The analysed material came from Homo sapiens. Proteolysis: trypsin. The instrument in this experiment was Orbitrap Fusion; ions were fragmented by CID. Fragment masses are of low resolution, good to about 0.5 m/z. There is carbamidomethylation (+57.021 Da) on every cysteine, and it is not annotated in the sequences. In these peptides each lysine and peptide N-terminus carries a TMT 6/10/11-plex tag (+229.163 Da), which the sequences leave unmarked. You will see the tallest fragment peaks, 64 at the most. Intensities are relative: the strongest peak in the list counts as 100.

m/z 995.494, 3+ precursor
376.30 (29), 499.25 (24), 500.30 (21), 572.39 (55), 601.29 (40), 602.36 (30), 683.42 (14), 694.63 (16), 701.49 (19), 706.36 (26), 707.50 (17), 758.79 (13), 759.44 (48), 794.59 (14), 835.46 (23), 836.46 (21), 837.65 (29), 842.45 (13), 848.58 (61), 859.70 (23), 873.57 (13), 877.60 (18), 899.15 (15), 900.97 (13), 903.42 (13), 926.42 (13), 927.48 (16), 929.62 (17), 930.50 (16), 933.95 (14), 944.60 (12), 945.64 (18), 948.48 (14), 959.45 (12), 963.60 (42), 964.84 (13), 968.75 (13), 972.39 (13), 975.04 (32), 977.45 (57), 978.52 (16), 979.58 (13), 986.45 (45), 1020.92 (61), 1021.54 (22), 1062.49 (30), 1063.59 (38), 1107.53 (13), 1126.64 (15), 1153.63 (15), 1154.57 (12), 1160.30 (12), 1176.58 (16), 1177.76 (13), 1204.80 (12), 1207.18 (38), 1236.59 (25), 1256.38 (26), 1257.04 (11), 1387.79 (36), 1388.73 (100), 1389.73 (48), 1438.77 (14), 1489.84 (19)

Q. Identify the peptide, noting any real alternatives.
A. IVEDEEYETTQEYEPAQEPVK
Match probability: 0.99

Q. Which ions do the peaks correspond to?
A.
* 376.30 = y1
* 572.39 = y3
* 683.42 = y4-H2O
* 701.49 = y4
* 848.58 = b12 2+
* 926.42 = b6-H2O
* 944.60 = b6
* 1020.92 = y15 2+
* 1107.53 = b7
* 1126.64 = y8
* 1207.18 = b18 2+
* 1236.59 = b8
* 1438.77 = b10

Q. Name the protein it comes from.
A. Pro-neuregulin-1, membrane-bound isoform (NRG1, Q02297), residues 519 to 539.

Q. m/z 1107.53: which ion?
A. The ion b7 accounts for m/z 1107.53: the first 7 residues (IVEDEEY), charge 1+.

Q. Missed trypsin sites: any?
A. Count: 0.